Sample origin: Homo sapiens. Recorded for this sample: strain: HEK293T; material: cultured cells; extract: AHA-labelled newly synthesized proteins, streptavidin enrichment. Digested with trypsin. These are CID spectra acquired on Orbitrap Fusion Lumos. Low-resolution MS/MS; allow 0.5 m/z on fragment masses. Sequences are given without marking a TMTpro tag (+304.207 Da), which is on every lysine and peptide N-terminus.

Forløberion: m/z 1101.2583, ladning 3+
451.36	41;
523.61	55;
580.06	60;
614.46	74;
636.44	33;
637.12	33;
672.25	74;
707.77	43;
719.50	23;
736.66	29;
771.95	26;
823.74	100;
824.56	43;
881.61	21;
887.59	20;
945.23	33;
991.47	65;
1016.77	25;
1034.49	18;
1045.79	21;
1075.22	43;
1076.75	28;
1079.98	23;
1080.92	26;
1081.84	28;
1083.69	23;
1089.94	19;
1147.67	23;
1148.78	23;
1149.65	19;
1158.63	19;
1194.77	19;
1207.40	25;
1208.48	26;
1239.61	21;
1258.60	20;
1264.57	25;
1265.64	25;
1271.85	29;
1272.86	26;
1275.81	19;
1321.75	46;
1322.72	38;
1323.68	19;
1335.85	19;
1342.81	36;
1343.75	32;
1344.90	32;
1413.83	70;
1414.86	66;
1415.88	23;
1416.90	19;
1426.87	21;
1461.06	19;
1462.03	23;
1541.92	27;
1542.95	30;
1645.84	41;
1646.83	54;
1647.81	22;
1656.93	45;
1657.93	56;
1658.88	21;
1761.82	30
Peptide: NNSVVQVLLAAGADPNLGDDFSSVYK (confidence 0.99)
Modifications: only the fixed ones
Calculated monoisotopic mass: 3300.7487 Da
Bonds covered: 14 of 25
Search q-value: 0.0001
Source protein: Mitochondrial disaggregase (CLPB, Q9H078)
Position in protein: 179-204
Organism: Homo sapiens
Measured neutral mass: 3300.753 Da
Order taken from the database: N1-V4, V5-L8, G12-A13, P15-L17, S22-V24
Peaks accounted for: 451.36 (y1) | 614.46 (y2) | 719.50 (b4) | 887.59 (y5) | 945.23 (y15²⁺) | 991.47 (b17²⁺) | 1034.49 (y6) | 1149.65 (y7) | 1158.63 (b8) | 1208.48 (b21²⁺) | 1264.57 (y8) | 1265.64 (y8+i) | 1271.85 (b9) | 1272.86 (b9+i) | 1321.75 (y9) | 1322.72 (y9+i) | 1335.85 (b24-H2O²⁺) | 1342.81 (b10) | 1343.75 (b10+i) | 1413.83 (b11) | 1414.86 (b11+i) | 1541.92 (b13) | 1542.95 (b13+i) | 1645.84 (y12) | 1656.93 (b14) | 1657.93 (b14+i)